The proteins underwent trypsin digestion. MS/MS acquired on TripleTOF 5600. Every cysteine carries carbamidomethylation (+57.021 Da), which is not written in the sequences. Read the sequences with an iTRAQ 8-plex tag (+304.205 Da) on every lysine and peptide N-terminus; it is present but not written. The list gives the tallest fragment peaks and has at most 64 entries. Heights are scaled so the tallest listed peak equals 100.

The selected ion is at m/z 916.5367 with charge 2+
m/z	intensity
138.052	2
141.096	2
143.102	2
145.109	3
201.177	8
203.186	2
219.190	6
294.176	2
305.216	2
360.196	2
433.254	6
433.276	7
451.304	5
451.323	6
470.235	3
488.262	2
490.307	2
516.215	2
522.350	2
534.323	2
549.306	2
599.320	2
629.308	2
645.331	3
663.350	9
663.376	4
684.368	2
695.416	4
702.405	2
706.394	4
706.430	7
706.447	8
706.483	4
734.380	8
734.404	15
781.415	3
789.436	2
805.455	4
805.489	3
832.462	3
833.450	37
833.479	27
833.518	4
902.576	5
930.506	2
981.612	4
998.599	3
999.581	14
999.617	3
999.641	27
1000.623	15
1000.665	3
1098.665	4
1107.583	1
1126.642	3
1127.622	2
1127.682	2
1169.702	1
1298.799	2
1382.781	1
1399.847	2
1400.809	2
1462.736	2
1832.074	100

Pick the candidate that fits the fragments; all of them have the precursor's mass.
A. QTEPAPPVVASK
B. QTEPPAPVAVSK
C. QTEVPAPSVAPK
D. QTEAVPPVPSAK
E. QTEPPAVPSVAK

Answer: D (QTEAVPPVPSAK).

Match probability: 99%
Fragment matches: 451.323 y1, 522.350 y2, 706.447 y4, 902.576 y6, 999.617 y7, 1098.665 y8, 1169.702 y9, 433.276 b1, 534.323 b2, 663.350 b3, 734.404 b4, 833.479 b5, 930.506 b6, 1126.642 b8, 981.612 y7-H2O, 1382.781 y11-NH3, 1832.074 precursor, 549.306 int(PPVPSA), 305.216 intact tag